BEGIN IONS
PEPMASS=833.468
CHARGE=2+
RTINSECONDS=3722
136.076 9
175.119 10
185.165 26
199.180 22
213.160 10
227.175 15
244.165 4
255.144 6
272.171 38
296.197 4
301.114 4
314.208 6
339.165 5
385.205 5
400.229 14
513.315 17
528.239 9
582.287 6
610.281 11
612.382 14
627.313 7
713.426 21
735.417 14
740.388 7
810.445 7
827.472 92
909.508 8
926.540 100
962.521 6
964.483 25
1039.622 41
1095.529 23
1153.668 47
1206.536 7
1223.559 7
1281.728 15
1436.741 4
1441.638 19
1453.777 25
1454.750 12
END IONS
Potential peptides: {"VLGDQNLVNTVLQPR": "99%"}
Mods: none
Elemental formula: C72H124N22O23
Calculated mass: 1664.9210 Da
Backbone bonds with an ion: 12 of 14
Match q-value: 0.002
Observed mass: 1664.921 Da
What each peak is: y1 = 175.119 | y2 = 272.171 | y3 = 400.229 | y4 = 513.315 | y5 = 612.382 | y6 = 713.426 | y7 = 827.472 | y8 = 926.540 | y9 = 1039.622 | y10 = 1153.668 | y11 = 1281.728 | y13 = 1453.777 | b2 = 213.160 | b4 = 385.205 | b6 = 627.313 | b7 = 740.388 | y2-NH3 = 255.144 | y7-NH3 = 810.445 | y8-NH3 = 909.508 | y13-NH3 = 1436.741 | b6-NH3 = 610.281 | a2 = 185.165 | TVL-H2O internal = 296.197 | GDQ internal = 301.114 | TVL internal = 314.208

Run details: The sample under study is from Apis mellifera. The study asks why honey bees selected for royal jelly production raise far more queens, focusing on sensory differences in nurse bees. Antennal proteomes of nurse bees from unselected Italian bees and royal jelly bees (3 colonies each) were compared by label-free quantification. Digestion protease: trypsin. The instrument used was Q Exactive.